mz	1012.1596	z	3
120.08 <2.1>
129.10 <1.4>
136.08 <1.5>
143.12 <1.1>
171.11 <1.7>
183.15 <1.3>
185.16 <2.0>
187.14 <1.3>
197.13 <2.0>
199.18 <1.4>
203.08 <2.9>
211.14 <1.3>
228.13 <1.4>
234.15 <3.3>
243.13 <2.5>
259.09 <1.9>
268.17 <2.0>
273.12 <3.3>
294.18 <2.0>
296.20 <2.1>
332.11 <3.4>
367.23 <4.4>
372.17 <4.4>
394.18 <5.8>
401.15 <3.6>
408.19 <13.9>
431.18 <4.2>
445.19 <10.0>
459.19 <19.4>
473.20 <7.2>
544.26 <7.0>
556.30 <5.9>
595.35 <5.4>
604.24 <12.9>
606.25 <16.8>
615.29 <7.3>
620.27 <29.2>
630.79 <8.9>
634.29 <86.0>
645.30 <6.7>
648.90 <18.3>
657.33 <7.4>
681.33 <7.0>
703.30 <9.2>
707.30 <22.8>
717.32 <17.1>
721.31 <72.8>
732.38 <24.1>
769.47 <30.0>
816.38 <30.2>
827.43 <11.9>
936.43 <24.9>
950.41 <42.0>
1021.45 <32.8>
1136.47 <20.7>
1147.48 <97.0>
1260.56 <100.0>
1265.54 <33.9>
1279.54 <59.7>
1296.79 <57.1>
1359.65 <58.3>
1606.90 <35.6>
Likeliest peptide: AMESGQLVSDEIVIGLIEEATQSPEC(+71.04)SK - fair
Matched peaks: 234.15 y2 | 408.19 y3 | 634.29 y5 | 721.31 y6 | 950.41 y8 | 1021.45 y9 | 1279.54 y11 | 203.08 b2 | 604.24 b6 | 717.32 b7 | 816.38 b8 | 1147.48 b11 | 1260.56 b12 | 1359.65 b13 | 129.10 y1-H2O | 703.30 y6-H2O | 401.15 b4-H2O | 143.12 internal IG-CO | 171.11 internal IG | 243.13 internal EI | 372.17 internal IEE | 445.19 internal SDEI

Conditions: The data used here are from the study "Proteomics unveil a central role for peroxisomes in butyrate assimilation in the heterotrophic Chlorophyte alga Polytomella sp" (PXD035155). This one is from Polytomella sp. SAG 198.80. Experimental condition: strain: SAG 198.80; material: cells; medium: HBP medium with butyrate (1 gC/L); time: exponential growth phase. Protease used: trypsin. Recorded on Q Exactive HF.